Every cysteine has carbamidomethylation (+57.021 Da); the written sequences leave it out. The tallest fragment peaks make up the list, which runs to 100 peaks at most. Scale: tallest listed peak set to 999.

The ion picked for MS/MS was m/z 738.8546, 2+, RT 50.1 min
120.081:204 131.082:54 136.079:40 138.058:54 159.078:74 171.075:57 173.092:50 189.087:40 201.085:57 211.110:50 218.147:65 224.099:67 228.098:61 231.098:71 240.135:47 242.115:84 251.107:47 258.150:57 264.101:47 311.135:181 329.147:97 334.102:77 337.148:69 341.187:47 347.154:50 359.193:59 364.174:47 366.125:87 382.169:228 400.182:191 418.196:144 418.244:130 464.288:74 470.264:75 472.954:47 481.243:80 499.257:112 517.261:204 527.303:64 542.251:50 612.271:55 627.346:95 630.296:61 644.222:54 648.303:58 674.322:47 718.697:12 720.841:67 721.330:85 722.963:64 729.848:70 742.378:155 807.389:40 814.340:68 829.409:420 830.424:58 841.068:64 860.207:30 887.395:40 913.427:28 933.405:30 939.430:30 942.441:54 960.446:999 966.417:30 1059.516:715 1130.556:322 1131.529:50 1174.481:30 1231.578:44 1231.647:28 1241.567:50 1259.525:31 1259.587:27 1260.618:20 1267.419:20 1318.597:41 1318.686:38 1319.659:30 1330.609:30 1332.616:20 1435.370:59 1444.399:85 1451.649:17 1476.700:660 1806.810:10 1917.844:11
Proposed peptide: SASTAVMSDYFVAK, 0.99
Calculated mass: 1475.6966 Da; Cleavages seen: 10 of 13; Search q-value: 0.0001; Order not fixed by the main ion series: S1-A2, S3-T4, F11-V12
Assignments: immonium F at 120.081 | a2 at 131.082 | b2 at 159.078 | int ST-H2O at 171.075 | int TA at 173.092 | int ST at 189.087 | y2 at 218.147 | b3-H2O at 228.098 | b4-H2O at 329.147 | b4 at 347.154 | int STAV at 359.193 | b5-H2O at 400.182 | b5 at 418.196 | y4 at 464.288 | int YFVA at 481.243 | b6-H2O at 499.257 | b6 at 517.261 | y5 at 627.346 | b7-H2O at 630.296 | b7 at 648.303 | parent-H2O++ at 729.848 | y6 at 742.378 | y7 at 829.409 | y8-H2O at 942.441 | y8 at 960.446 | y9 at 1059.516 | y10 at 1130.556 | b12-H2O at 1241.567 | b13 at 1330.609 | parent at 1476.700

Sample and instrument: Experimental condition: organism: Physcomitrella patens. Digest: trypsin. Measured on TripleTOF 5600.